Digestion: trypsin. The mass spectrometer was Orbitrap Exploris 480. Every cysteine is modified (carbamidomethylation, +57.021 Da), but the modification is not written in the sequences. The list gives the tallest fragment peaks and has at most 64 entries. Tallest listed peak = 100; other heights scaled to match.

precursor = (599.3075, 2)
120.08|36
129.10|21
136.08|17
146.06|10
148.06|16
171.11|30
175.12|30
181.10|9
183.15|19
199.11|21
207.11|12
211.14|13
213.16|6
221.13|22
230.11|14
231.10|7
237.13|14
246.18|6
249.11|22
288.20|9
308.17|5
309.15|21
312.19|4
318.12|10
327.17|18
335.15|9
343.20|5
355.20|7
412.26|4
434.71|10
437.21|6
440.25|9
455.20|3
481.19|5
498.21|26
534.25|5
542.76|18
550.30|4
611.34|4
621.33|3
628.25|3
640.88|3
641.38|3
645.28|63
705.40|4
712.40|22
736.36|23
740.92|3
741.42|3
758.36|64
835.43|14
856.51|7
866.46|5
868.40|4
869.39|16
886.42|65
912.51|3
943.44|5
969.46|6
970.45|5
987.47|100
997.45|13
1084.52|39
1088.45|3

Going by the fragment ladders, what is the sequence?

From precursor m/z 599.3075 and charge 2+, the neutral mass comes to 1196.600 Da.

The y series goes from the C-terminus, and its starting value is water plus a proton (19.018):
y1 175.12: +156.10 = R
y2 335.15: +160.03 = C(+57.02)
y3 498.21: +163.06 = Y
y4 645.28: +147.07 = F
y5 758.36: +113.08 = L/I
y6 886.42: +128.06 = Q
y7 987.47: +101.05 = T
y8 1084.52: +97.05 = P
Difference between MH+ and the last y ion: 113.09 = L/I

b series, reading in from the N-terminus, initial value a proton (1.007):
b2 211.14: +210.13 = a gap consistent with L/I + P
b3 312.19: +101.05 = T
b4 440.25: +128.06 = Q

Match: IPTQLFYCR, calculated mass 1196.601 Da. Note that the steps do not separate L from I.

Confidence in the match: confident
Assigned peaks: 987.47 y7, 886.42 y6, 758.36 y5, 645.28 y4, 1084.52 y8, 120.08 F immonium, 175.12 y1, 171.11 int PT-28, 498.21 y3, 199.11 int PT, 309.15 int PTQ-18, 183.15 a2, 542.76 y8^2, 327.17 int PTQ, 136.08 Y immonium, 869.39 y6-17, 230.11 int TQ, 211.14 b2, 318.12 y2-17, 440.25 b4, 181.10 int PT-18, 335.15 y2, 969.46 y7-18, 481.19 y3-17, 970.45 y7-17, 343.20 int TQL, 534.25 y8-17^2, 312.19 b3, 412.26 a4, 628.25 y4-17